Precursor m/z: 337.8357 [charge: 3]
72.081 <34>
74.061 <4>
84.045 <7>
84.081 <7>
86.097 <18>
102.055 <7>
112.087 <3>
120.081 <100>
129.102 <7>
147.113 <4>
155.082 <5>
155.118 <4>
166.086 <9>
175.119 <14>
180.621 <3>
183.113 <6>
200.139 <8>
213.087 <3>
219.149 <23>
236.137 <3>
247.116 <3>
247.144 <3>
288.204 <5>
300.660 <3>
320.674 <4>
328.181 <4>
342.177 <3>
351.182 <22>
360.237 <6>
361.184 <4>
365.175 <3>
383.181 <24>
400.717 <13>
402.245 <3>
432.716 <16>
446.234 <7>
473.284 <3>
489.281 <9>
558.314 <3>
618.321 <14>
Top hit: FVM(ox)EEGRK (secure)
Mods: oxidation on M3 | Calculated monoisotopic mass: 1010.4855 Da | Precursor error: -0.2 ppm | Explained intensity: 74% | Bond coverage: 6 of 7 | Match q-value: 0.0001
Peak identities: 147.113: y1 | 74.061: y1++ | 360.237: y3 | 180.621: y3++ | 489.281: y4 | 618.321: y5 | 383.181: y6++ | 432.716: y7++ | 247.144: b2 | 129.102: y1-H2O | 236.137: y4-H2O++ | 300.660: y5-H2O++ | 351.182: y6-CH4SO++ | 400.717: y7-CH4SO++ | 219.149: a2 | 72.081: Imm-V | 84.045: Imm-E-H2O | 84.081: Imm-K-NH3 | 102.055: Imm-E | 112.087: Imm-R-NH3 | 120.081: Imm-F

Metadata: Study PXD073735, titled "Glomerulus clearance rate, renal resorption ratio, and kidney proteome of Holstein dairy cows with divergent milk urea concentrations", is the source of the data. The sample was taken from Bos taurus. Cleavage enzyme: trypsin. The instrument in this experiment was Q Exactive HF.